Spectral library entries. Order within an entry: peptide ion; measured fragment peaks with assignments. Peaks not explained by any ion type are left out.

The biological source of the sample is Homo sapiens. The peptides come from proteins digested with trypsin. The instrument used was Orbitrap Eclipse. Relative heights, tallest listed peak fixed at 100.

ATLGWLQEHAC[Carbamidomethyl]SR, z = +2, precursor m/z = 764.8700
```
mass=155.080, height=6 <b_2-H2O>
mass=159.091, height=14 <imm W>
mass=173.091, height=11 <b_2>
mass=175.118, height=7 <y_1>
mass=242.151, height=5 <int. LQ>
mass=244.108, height=11 <int. GW>
mass=262.150, height=8 <y_2>
mass=268.164, height=13 <b_3-H2O>
mass=325.189, height=5 <b_4-H2O>
mass=343.198, height=19 <b_4>
mass=357.191, height=11 <int. LGW>
mass=422.182, height=22 <y_3>
mass=444.190, height=5 <y_7++>
mass=493.218, height=29 <y_4>
mass=500.734, height=16 <y_8++>
mass=501.280, height=16 <a_5>
mass=511.271, height=18 <b_5-H2O>
mass=529.276, height=13 <b_5>
mass=593.776, height=18 <y_9++>
mass=622.286, height=48 <y_10++>
mass=630.278, height=43 <y_5>
mass=642.356, height=7 <b_6>
mass=678.828, height=38 <y_11++>
mass=729.351, height=12 <y_12++>
mass=755.865, height=17 <precursor-H2O++>
mass=759.320, height=49 <y_6>
mass=870.354, height=11 <y_7-NH3>
mass=887.380, height=87 <y_7>
mass=1000.463, height=100 <y_8>
mass=1036.526, height=6 <b_9>
mass=1107.561, height=6 <b_10>
mass=1186.532, height=22 <y_9>
mass=1243.561, height=59 <y_10>
mass=1356.641, height=11 <y_11>
```
Match confidence: 0.99

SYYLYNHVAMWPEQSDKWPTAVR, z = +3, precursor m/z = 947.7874
```
mass=136.075, height=35 <imm Y>
mass=159.091, height=56 <imm W>
mass=223.108, height=27 <a_2>
mass=251.103, height=24 <b_2>
mass=414.167, height=49 <b_3>
mass=543.324, height=68 <y_5>
mass=707.361, height=85 <y_12++>
mass=729.397, height=49 <y_6>
mass=800.406, height=25 <y_13++>
mass=857.500, height=27 <y_7>
mass=901.433, height=40 <y_15++>
mass=942.117, height=24 <precursor-NH3+++>
mass=1059.541, height=21 <y_9>
mass=1111.510, height=39 <b_9>
mass=1158.065, height=25 <y_19++>
mass=1214.597, height=28 <y_20++>
mass=1242.568, height=50 <b_10>
mass=1377.660, height=36 <y_22++>
mass=1413.718, height=100 <y_12>
```
Match confidence: 0.99

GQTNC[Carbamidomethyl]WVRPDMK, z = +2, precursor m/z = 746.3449
```
mass=129.102, height=32 <y_1-H2O>
mass=147.112, height=57 <y_1>
mass=186.086, height=45 <b_2>
mass=278.153, height=85 <y_2>
mass=490.235, height=39 <y_4>
mass=646.337, height=67 <y_5>
mass=653.804, height=34 <y_10++>
mass=737.837, height=47 <precursor-NH3++>
mass=931.485, height=43 <y_7>
mass=1002.458, height=44 <b_8>
mass=1091.513, height=58 <y_8>
mass=1205.562, height=44 <y_9>
mass=1214.542, height=100 <b_10>
mass=1306.610, height=66 <y_10>
```
Match confidence: 0.99

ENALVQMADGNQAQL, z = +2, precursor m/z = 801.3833
```
mass=101.071, height=14 <imm Q>
mass=186.088, height=19 <int. NA>
mass=200.102, height=37 <int. QA>
mass=226.083, height=15 <b_2-H2O>
mass=242.149, height=73 <y_2-H2O>
mass=243.133, height=42 <y_2-NH3>
mass=244.093, height=25 <b_2>
mass=260.160, height=32 <y_2>
mass=297.119, height=37 <b_3-H2O>
mass=299.172, height=17 <int. NAL>
mass=315.129, height=100 <b_3>
mass=371.170, height=13 <int. GNQA>
mass=398.241, height=17 <int. NALV>
mass=400.219, height=24 <a_4>
mass=410.204, height=35 <b_4-H2O>
mass=428.213, height=80 <b_4>
mass=509.271, height=21 <b_5-H2O>
mass=510.251, height=16 <b_5-NH3>
mass=527.285, height=40 <b_5>
mass=655.338, height=25 <b_6>
mass=786.383, height=31 <b_7>
```
Match confidence: 0.99